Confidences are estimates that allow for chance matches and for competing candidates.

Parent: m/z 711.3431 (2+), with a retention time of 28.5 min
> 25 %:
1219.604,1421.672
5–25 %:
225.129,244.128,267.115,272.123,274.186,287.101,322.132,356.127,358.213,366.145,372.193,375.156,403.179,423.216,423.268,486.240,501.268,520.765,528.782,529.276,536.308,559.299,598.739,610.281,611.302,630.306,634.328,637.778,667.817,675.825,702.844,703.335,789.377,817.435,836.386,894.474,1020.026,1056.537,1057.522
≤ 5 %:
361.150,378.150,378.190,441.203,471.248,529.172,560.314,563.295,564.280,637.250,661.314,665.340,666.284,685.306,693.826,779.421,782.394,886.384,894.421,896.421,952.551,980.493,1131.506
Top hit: AMYYNKDLFEK
Confidence: very strong, 99%
Mods: none
Precursor error: +1.4 ppm
Explained intensity: 39%
Bond coverage: 6 of 10
Protein's organism: Brucella abortus
Residues whose order the peaks leave open: Y4-N5, K6-D7, F9-K11
Peak assignments:
1421.67 → precursor
1219.60 → y9
1056.54 → y8
536.31 → y4
366.15 → b3
423.22 → y3
675.83 → y10^2+
528.78 → y8^2+
779.42 → y6
886.38 → b7

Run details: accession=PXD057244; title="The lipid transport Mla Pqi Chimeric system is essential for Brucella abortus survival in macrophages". The sample derives from Brucella abortus. The sample: material: cell lysate; extract: Strep-tag affinity pull-down of MpcA (MagStrep XT beads). For digestion, trypsin was used. Which instrument? timsTOF Pro.